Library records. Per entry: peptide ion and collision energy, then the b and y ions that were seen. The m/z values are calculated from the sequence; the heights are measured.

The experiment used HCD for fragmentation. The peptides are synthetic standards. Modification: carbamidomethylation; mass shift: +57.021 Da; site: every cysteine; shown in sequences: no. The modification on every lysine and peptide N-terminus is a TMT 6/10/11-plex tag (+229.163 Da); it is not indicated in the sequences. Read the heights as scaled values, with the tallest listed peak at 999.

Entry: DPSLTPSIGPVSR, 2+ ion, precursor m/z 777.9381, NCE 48
(175.119,280) y1,
(262.151,80) y2,
(345.197,999) b1,
(442.250,70) b2,
(458.272,90) y4,
(515.294,150) y5,
(529.282,230) b3,
(628.378,40) y6,
(642.366,210) b4,
(715.410,70) y7,
(743.414,140) b5,
(812.462,160) y8,
(913.510,20) y9,
(927.498,40) b7,
(1026.594,20) y10,
(1113.626,20) y11,
(1210.679,110) y12

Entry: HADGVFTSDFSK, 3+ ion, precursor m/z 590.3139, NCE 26
(277.150,10) b3^2,
(305.661,70) b4^2,
(305.692,80) y3^2,
(355.195,320) b5^2,
(363.205,10) y4^2,
(367.229,20) b1,
(376.276,380) y1,
(406.721,40) y5^2,
(428.729,360) b6^2,
(438.266,30) b2,
(457.245,100) y6^2,
(463.308,999) y2,
(479.253,280) b7^2,
(522.769,50) b8^2,
(530.779,60) y7^2,
(553.293,90) b3,
(580.283,839) b9^2,
(610.376,589) y3,
(653.817,50) b10^2,
(697.333,40) b11^2,
(709.383,799) b5,
(725.403,480) y4,
(812.435,529) y5,
(856.451,350) b6,
(913.483,260) y6,
(957.499,80) b7,
(1044.531,10) b8,
(1060.551,50) y7,
(1159.558,120) b9

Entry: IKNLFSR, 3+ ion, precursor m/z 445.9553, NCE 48
(175.119,999) y1,
(262.151,220) y2,
(343.254,320) b1,
(350.760,450) b2^2,
(407.781,889) b3^2,
(409.219,160) y3,
(464.323,90) b4^2,
(497.306,40) y6^2,
(522.303,100) y4,
(636.346,90) y5,
(814.555,20) b3

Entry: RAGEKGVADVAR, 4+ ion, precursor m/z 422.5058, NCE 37
(175.119,749) y1,
(193.639,70) b1^2,
(246.156,100) y2,
(322.190,30) b4^2,
(345.224,440) y3,
(353.222,40) b6^3,
(386.245,120) b7^3,
(409.924,60) b8^3,
(448.266,999) b9^3,
(460.251,200) y4,
(481.289,50) b10^3,
(500.819,40) b5^2,
(504.968,90) b11^3,
(522.822,80) y8^2,
(529.330,50) b6^2,
(531.289,370) y5,
(615.854,40) y10^2,
(630.357,80) y6,
(643.372,130) b4,
(651.372,50) y11^2,
(671.896,260) b9^2,
(687.378,300) y7

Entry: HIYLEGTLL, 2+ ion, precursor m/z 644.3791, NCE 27
(132.102,33) y1,
(245.186,533) y2,
(367.229,67) b1,
(378.734,166) b4^2,
(403.255,33) y4,
(443.255,599) b5^2,
(471.766,766) b6^2,
(480.313,166) b2,
(522.290,999) b7^2,
(532.298,33) y5,
(578.832,133) b8^2,
(643.377,300) b3,
(645.382,33) y6,
(756.461,333) b4,
(885.503,300) b5,
(942.525,166) b6,
(1043.572,400) b7

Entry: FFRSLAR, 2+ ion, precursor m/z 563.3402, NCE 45
(175.119,999) y1,
(246.156,70) y2,
(359.240,50) y3,
(375.224,20) y6^2,
(377.239,390) b1,
(384.224,60) b4^2,
(440.766,20) b5^2,
(446.272,190) y4,
(476.284,40) b6^2,
(524.307,240) b2,
(680.408,70) b3,
(749.442,50) y6,
(767.440,60) b4

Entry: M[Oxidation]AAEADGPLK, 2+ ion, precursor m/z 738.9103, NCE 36
(376.276,250) y1,
(377.206,80) b1,
(448.243,40) b2,
(489.360,10) y2,
(519.280,30) b3,
(586.413,110) y3,
(643.434,999) y4,
(648.322,40) b4,
(719.360,20) b5,
(758.461,110) y5,
(829.498,130) y6,
(834.386,110) b6,
(891.408,20) b7,
(958.541,70) y7,
(1029.578,80) y8,
(1100.615,110) y9

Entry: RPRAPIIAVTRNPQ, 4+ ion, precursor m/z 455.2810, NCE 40
(147.076,150) y1,
(193.639,30) b1^2,
(213.813,30) b3^3,
(237.492,60) b4^3,
(244.129,440) y2,
(269.843,280) b5^3,
(307.538,180) b6^3,
(320.216,130) b3^2,
(345.233,120) b7^3,
(355.735,90) b4^2,
(358.172,50) y3,
(368.912,70) b8^3,
(386.271,80) b1,
(404.261,310) b5^2,
(435.617,10) b10^3,
(460.803,999) b6^2,
(487.651,180) b11^3,
(514.273,130) y4,
(517.345,490) b7^2,
(525.665,230) b12^3,
(552.864,320) b8^2,
(558.016,30) b13^3,
(602.398,50) b9^2,
(615.321,719) y5,
(652.922,30) b10^2,
(668.396,10) y12^2,
(714.389,340) y6,
(785.426,360) y7,
(807.515,20) b5,
(898.510,30) y8,
(920.599,30) b6

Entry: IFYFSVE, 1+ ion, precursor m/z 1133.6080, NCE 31
(343.254,689) b1,
(490.323,839) b2,
(653.386,999) b3,
(800.454,719) b4,
(887.486,869) b5,
(986.555,200) b6

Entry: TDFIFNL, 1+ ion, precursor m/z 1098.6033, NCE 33
(246.145,10) y2,
(331.218,140) b1,
(393.213,10) y3,
(446.245,989) b2,
(593.313,999) b3,
(706.397,769) b4,
(853.466,350) b5,
(967.509,210) b6

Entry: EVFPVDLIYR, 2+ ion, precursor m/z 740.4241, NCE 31
(175.119,210) y1,
(338.182,40) y2,
(359.213,310) b1,
(451.266,20) y3,
(458.281,340) b2,
(564.350,939) y4,
(605.350,490) b3,
(679.377,30) y5,
(702.402,20) b4,
(778.446,20) y6,
(801.471,70) b5,
(875.499,440) y7,
(916.498,999) b6,
(1022.567,360) y8,
(1029.582,310) b7,
(1121.635,330) y9,
(1142.666,220) b8,
(1305.729,110) b9